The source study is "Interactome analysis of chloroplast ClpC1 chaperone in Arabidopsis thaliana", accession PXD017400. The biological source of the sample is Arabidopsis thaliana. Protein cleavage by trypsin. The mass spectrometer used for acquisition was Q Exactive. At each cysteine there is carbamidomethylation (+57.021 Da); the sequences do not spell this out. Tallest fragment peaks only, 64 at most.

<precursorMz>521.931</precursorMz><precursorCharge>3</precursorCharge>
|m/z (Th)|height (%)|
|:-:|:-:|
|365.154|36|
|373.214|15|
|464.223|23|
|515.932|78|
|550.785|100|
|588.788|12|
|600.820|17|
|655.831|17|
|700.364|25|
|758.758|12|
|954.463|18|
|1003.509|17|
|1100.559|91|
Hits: no reliable match
Measured neutral mass: 1562.771 Da